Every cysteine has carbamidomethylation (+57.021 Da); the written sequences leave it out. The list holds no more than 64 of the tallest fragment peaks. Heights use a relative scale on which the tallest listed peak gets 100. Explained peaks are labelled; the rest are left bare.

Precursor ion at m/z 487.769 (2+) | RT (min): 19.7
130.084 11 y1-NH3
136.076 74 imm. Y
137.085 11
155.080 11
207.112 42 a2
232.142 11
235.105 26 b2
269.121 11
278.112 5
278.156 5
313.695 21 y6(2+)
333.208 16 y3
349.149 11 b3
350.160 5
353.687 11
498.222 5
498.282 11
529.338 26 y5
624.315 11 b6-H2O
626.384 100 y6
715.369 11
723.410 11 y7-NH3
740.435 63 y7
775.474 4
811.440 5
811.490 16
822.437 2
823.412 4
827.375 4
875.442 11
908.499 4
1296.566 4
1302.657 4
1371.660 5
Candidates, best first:
- YANPPVSVK	firm, 98%
Theoretical neutral mass: 973.5233 Da
Matched intensity: 72%
Cleavages seen: 4 of 8
Source protein: threonine synthase (LOC101503112, L0EIQ2)
Location: 494-502
Taxon: Cicer arietinum

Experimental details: Species of origin: Cicer arietinum. Phosphoproteome study of chickpea seeds across three sequential developmental phases (nutrient synthesis, accumulation and utilization), spanning the photoheterotrophic developing seed to mature and germinating seeds. TiO2-enriched phosphopeptides from each phase were analysed in triplicate. Proteins were cut into peptides with trypsin. These spectra were measured on TripleTOF 6600.